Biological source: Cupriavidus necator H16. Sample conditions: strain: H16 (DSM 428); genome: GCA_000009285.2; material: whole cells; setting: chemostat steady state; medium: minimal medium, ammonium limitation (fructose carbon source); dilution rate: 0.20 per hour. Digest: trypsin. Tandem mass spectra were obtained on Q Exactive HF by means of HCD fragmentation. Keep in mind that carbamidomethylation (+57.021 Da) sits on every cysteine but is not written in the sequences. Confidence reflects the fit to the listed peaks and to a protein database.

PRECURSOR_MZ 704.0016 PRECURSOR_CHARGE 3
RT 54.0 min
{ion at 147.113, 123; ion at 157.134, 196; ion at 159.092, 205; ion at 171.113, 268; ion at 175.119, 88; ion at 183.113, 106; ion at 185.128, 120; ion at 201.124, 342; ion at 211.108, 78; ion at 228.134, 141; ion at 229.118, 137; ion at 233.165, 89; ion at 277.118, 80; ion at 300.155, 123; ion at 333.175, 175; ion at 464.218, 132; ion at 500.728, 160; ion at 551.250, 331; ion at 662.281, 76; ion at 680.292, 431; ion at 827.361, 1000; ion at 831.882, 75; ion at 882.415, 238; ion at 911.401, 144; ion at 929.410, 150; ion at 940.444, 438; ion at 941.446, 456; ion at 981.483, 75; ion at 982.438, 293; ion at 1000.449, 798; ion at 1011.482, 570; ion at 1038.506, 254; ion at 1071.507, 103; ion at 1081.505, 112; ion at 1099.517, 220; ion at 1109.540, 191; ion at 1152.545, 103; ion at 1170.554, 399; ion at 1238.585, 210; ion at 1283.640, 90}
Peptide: EVWNRDEAVALFESMGEK [very high, 99%]
Mods: none
Molecular formula: C92H140N24O31S
Monoisotopic mass: 2108.9837 Da
Precursor mass error: -0.3 ppm
Matched intensity: 83%
Bonds covered: 11 of 17
Protein match: Threonine--tRNA ligase (thrS, Q0KBZ3)
Species: Cupriavidus necator
Peak assignments: [(147.113, "y1"), (333.175, "y3"), (464.218, "y4"), (551.250, "y5"), (680.292, "y6"), (827.361, "y7"), (940.444, "y8"), (1011.482, "y9"), (941.446, "y16(2+)"), (229.118, "b2"), (929.410, "b7"), (1000.449, "b8"), (500.728, "b8(2+)"), (1099.517, "b9"), (1170.554, "b10"), (1283.640, "b11"), (982.438, "b17(2+)"), (662.281, "y6-18"), (211.108, "b2-18"), (911.401, "b7-18"), (1081.505, "b9-18"), (1152.545, "b10-18"), (201.124, "a2"), (157.134, "AL-28 internal"), (171.113, "AV internal"), (185.128, "AL internal"), (277.118, "FE internal"), (300.155, "EAV internal"), (159.092, "imm W")]